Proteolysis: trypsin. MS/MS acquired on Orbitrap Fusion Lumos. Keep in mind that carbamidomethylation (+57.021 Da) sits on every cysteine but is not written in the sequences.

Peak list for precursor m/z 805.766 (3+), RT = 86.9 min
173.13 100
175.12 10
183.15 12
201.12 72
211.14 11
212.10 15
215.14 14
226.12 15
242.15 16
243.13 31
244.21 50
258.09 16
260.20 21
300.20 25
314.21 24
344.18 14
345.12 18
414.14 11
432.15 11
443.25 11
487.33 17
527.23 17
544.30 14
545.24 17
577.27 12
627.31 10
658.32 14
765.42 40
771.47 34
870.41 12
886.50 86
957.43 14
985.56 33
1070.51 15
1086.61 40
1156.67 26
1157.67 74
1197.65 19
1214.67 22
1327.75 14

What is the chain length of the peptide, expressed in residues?
It contains 22 residues.

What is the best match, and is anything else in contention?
{"SILETPCSSIIQTVDGNLNILK": "firm, 99%"}

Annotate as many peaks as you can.
260.20 = y2, 487.33 = y4, 771.47 = y7, 886.50 = y8, 985.56 = y9, 1086.61 = y10, 1214.67 = y11, 1327.75 = y12, 201.12 = b2, 314.21 = b3, 443.25 = b4, 544.30 = b5, 1197.65 = y11-NH3, 870.41 = b8-H2O, 957.43 = b9-H2O, 1070.51 = b10-H2O, 173.13 = a2, 215.14 = LE-CO internal, 242.15 = IQ internal, 243.13 = LE internal, 258.09 = PC internal, 344.18 = LET internal, 345.12 = PCS internal, 432.15 = PCSS internal, 545.24 = PCSSI internal, 658.32 = PCSSII internal

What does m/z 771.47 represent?
m/z 771.47 is y7: the last 7 residues (GNLNILK), charge 1+.

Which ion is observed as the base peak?
The peak at m/z 173.13 is a2: the first 2 residues (SI), charge 1+, minus CO.